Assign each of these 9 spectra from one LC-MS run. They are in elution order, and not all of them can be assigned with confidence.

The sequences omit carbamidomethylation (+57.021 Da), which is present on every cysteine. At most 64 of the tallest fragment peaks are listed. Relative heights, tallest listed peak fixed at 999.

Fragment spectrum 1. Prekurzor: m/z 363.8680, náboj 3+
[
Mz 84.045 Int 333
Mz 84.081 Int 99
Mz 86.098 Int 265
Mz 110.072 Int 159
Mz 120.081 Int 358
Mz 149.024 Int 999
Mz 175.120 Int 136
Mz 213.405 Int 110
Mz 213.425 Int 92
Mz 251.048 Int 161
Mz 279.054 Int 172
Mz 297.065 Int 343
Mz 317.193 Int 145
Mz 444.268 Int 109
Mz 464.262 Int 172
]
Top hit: GRVNQAFAAR (fairly high, 90%)
Residues the ladder does not order: G1-A6
What each peak is: 84.045 [imm. Q-NH3]; 120.081 [imm. F]; 175.120 [y1]; 317.193 [y3]; 464.262 [y4]

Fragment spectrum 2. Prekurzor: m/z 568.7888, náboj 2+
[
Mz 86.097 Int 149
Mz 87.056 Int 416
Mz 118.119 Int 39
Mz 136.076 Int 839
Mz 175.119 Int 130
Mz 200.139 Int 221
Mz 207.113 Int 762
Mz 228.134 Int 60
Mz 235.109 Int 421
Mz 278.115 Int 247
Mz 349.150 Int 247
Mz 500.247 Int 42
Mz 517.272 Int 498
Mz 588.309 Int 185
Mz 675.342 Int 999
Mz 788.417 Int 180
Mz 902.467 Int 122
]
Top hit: AYNLSAPTSGR (low, 50%) or AYNISAPTSGR (low, 50%)
What each peak is for the first candidate: 86.097 [imm. L/I]; 87.056 [imm. N]; 136.076 [imm. Y]; 175.119 [y1]; 200.139 [int NL-CO]; 207.113 [a2]; 228.134 [int NL]; 235.109 [b2]; 278.115 [int YN]; 349.150 [b3]; 500.247 [y5-NH3]; 517.272 [y5]; 588.309 [y6]; 675.342 [y7]; 788.417 [y8]; 902.467 [y9]

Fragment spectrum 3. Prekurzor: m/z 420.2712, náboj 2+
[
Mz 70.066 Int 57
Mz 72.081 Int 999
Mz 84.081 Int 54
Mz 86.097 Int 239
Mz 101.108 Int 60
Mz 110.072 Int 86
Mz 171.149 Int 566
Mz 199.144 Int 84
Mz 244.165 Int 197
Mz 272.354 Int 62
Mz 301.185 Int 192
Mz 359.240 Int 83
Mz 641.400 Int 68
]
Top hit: VVVGALGPK (fairly high, 90%)
Residues the ladder does not order: V3-L6, P8-K9
What each peak is: 70.066 [imm. P]; 72.081 [imm. V]; 84.081 [imm. K-NH3]; 86.097 [imm. L/I]; 101.108 [imm. K]; 171.149 [a2]; 199.144 [b2]; 244.165 [y2]; 301.185 [y3]; 641.400 [y7]

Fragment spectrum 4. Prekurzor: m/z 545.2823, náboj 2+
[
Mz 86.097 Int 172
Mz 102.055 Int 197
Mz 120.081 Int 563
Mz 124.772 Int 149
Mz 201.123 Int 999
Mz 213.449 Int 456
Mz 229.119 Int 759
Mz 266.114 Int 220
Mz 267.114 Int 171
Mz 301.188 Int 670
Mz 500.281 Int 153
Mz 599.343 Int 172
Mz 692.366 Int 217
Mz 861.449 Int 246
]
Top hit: VEFDVAQGPK (fairly high, 90%)
Protein match: Cold-shock protein (NMQ05_00255, A0ACD4B6E2); Residues: 49-58; Residues the ladder does not order: V1-E2, F3-D4, A6-Q7, G8-K10
What each peak is: 102.055 [imm. E]; 120.081 [imm. F]; 201.123 [a2]; 229.119 [b2]; 301.188 [y3]; 500.281 [y5]; 599.343 [y6]; 861.449 [y8]

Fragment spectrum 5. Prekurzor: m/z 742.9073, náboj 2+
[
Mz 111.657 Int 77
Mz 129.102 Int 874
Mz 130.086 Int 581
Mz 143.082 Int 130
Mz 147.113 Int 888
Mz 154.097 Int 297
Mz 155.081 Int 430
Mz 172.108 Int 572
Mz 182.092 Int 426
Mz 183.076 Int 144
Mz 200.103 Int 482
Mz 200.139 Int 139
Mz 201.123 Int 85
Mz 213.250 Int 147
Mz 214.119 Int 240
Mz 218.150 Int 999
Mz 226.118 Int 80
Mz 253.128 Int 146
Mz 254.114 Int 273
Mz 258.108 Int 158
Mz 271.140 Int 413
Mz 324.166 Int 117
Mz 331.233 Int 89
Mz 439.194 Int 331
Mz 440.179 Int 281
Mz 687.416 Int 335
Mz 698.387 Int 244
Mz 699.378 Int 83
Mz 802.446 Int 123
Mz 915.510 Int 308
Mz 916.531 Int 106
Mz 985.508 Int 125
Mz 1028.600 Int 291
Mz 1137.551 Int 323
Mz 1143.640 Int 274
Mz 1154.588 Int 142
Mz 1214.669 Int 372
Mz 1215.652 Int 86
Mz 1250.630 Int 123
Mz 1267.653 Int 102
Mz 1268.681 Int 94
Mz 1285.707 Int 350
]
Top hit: QAAADLIDREAIAK (high, 99%)
Residues the ladder does not order: Q1-A2, R9-A11
What each peak is: 129.102 [y1-H2O]; 130.086 [y1-NH3]; 143.082 [int AA]; 147.113 [y1]; 172.108 [a2]; 182.092 [b2-H2O]; 183.076 [b2-NH3]; 200.103 [b2]; 200.139 [y2-H2O]; 201.123 [y2-NH3]; 214.119 [int AAA]; 218.150 [y2]; 253.128 [b3-H2O]; 254.114 [b3-NH3]; 258.108 [int AAD]; 271.140 [b3]; 324.166 [b4-H2O]; 331.233 [y3]; 439.194 [b5-H2O]; 440.179 [b5-NH3]; 687.416 [y6]; 802.446 [y7]; 915.510 [y8]; 1028.600 [y9]; 1137.551 [b11-NH3]; 1143.640 [y10]; 1154.588 [b11]; 1214.669 [y11]; 1250.630 [b12-NH3]; 1267.653 [b12]; 1268.681 [y12-NH3]; 1285.707 [y12]

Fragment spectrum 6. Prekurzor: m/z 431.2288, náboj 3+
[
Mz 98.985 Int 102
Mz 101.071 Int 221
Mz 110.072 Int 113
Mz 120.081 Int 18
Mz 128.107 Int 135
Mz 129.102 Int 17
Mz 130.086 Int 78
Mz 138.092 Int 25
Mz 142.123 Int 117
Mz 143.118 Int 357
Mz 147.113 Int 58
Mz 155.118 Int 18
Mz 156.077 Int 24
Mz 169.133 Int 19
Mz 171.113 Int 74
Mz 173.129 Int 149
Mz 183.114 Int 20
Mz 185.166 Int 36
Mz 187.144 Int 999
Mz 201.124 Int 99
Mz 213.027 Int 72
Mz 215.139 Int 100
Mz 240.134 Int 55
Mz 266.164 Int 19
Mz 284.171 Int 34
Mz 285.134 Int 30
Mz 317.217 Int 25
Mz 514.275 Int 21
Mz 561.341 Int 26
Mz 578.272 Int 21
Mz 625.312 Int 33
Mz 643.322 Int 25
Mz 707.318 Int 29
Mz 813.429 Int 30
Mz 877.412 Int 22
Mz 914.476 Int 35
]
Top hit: TIVTGIEM(ox)FHK (high, 99%)
Residues the ladder does not order: T1-I2, V3-T4, G5-I6, M8-F9
What each peak is: 110.072 [imm. H]; 120.081 [imm. F]; 129.102 [y1-H2O]; 130.086 [y1-NH3]; 143.118 [int GI-CO]; 147.113 [y1]; 171.113 [int GI]; 173.129 [int VT-CO]; 183.114 [int VT-H2O]; 187.144 [a2]; 201.124 [int VT]; 215.139 [b2]; 284.171 [y2]; 285.134 [int FH]; 514.275 [y4-CH4SO]; 578.272 [y4]; 643.322 [y5-CH4SO]; 707.318 [y5]; 813.429 [y7-CH4SO]; 877.412 [y7]; 914.476 [y8-CH4SO]

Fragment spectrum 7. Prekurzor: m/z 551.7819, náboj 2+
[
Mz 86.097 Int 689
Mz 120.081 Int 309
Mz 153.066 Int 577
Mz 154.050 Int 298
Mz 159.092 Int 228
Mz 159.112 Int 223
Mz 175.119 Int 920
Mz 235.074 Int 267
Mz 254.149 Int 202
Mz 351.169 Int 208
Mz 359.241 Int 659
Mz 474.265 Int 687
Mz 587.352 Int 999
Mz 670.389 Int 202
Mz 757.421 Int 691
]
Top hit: (pyro)-QAVSM(ox)IDAIR (fairly high, 90%)
Residues the ladder does not order: Q1-M5, A8-I9
What each peak is: 86.097 [imm. L/I]; 175.119 [y1]; 235.074 [int SM(ox)]; 254.149 [a3]; 351.169 [b4-H2O]; 359.241 [y3]; 474.265 [y4]; 587.352 [y5]; 670.389 [y6-CH4SO]; 757.421 [y7-CH4SO]

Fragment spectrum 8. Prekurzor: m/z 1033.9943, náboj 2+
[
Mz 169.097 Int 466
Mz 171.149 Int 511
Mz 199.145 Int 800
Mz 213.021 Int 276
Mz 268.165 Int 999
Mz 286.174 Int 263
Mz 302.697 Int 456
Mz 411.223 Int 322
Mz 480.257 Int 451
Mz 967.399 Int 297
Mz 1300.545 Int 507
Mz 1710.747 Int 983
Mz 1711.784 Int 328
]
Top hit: VVSAPALEWFDEQDAAYR (fairly high, 90%)
Residues the ladder does not order: P5-E8, W9-F10, D11-D14, A15-R18
What each peak is: 169.097 [int AP]; 171.149 [a2]; 199.145 [b2]; 268.165 [b3-H2O]; 286.174 [b3]; 411.223 [int PALE]; 480.257 [y4]; 967.399 [y8]; 1300.545 [y10]; 1710.747 [y14]; 1711.784 [b16-H2O]

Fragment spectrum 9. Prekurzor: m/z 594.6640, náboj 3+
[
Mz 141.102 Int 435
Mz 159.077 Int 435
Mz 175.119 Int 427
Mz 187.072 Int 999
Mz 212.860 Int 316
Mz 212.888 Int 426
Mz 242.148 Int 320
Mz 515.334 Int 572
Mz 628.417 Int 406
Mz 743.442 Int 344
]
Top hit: DAATSGIPAALADLGALVR (fairly high, 90%)
Residues the ladder does not order: D1-A2, A3-A12, G15-V18
What each peak is: 159.077 [a2]; 175.119 [y1]; 187.072 [b2]; 515.334 [y5]; 628.417 [y6]; 743.442 [y7]

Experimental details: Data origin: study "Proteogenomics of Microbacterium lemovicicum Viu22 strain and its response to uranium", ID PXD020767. Organism(s): Microbacterium sp. LEw-1055. Proteins were subjected to digestion with trypsin. Spectra from Q Exactive HF.